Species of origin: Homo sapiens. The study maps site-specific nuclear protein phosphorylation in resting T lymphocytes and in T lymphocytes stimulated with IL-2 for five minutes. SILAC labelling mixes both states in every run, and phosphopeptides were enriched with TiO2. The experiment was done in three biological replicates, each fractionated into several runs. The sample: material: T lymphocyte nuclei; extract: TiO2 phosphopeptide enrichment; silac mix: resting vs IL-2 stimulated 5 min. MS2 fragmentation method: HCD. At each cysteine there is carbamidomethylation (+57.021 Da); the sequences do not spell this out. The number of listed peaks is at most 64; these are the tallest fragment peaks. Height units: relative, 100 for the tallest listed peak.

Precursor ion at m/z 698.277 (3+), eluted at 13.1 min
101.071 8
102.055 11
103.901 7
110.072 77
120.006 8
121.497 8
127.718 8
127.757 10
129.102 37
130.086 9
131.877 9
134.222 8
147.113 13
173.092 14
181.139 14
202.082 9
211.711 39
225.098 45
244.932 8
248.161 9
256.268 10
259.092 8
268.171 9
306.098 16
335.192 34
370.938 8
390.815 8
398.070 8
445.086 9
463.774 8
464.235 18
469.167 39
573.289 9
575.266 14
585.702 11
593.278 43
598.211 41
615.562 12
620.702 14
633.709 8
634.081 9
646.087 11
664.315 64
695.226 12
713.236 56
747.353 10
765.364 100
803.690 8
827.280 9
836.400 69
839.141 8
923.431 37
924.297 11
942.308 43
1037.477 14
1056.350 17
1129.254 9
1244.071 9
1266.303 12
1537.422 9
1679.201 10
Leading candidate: HSEDEDNDNNSATAEESTK (confidence 99%)
Molecular formula: C79H121N25O42
Calculated monoisotopic mass: 2091.8101 Da
Bonds covered: 16 of 18
Species: Homo sapiens
Measured neutral mass: 2091.809 Da
Residues whose order the peaks leave open: H1-S2, E3-D4
Ion assignments:
m/z 765.364: y7
m/z 110.072: immonium H
m/z 836.400: y8
m/z 664.315: y6
m/z 713.236: b6
m/z 225.098: b2
m/z 593.278: y5
m/z 942.308: b8
m/z 598.211: b5
m/z 469.167: b4
m/z 129.102: y1-18
m/z 923.431: y9
m/z 335.192: y3
m/z 464.235: y4
m/z 1056.350: b9
m/z 620.702: b11-17^2
m/z 173.092: internal-AT
m/z 575.266: y5-18
m/z 1037.477: y10
m/z 147.113: y1
m/z 695.226: b6-18
m/z 102.055: immonium E
m/z 924.297: b8-18
m/z 585.702: b10^2
m/z 747.353: y7-18
m/z 202.082: internal-NS
m/z 248.161: y2
m/z 827.280: b7
m/z 130.086: y1-17
m/z 259.092: internal-EE